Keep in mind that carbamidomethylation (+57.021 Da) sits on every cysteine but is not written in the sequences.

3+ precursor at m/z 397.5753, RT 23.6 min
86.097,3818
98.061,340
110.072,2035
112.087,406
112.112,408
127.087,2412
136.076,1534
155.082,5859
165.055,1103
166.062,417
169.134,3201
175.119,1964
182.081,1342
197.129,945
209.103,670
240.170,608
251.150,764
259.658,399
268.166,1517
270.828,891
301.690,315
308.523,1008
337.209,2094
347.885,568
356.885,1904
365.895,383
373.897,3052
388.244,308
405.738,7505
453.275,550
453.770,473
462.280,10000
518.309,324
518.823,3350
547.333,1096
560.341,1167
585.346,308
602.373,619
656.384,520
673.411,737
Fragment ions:
175.119: y1 +R
388.244: y3 +GR
602.373: y5 +TI
301.690: y5^2+
673.411: y6 +A
337.209: y6^2+
405.738: y7^2+ +H
462.280: y8^2+ +I
308.523: y8^3+
518.823: y9^2+ +I
547.333: y10^2+ +G
98.061: b1 +(+26.02)-A
155.082: b2 +G
268.166: b3 +I
518.309: b5 +IH
259.658: b5^2+
585.346: y5-NH3
656.384: y6-NH3
453.275: y8-H2O^2+
453.770: y8-NH3^2+
127.087: a2
240.170: a3
209.103: int. HA
251.150: int. IH
86.097: immonium L/I
110.072: immonium H
112.087: immonium R-NH3
Proposed sequence: (+26.02)-AGIIHATIGRR
Confidence: 85%
Monoisotopic mass: 1189.7044 Da; Precursor error: -0.3 ppm; Matched intensity: 75%; Species: Cupriavidus necator; Neutral mass: 1189.704 Da

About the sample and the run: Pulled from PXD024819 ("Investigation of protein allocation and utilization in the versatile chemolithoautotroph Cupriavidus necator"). Sample source (organism): Cupriavidus necator H16. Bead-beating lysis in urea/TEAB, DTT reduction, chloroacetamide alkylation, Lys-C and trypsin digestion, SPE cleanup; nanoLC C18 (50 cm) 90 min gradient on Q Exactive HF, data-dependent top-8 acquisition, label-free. Sample conditions: strain: H16 (DSM 428); genome: GCA_000009285.2; material: whole cells; setting: chemostat steady state; medium: minimal medium, ammonium limitation (fructose carbon source); dilution rate: 0.20 per hour. Protease for the digest: trypsin. The peptide ions were fragmented by HCD; the mass spectrometer was Q Exactive HF.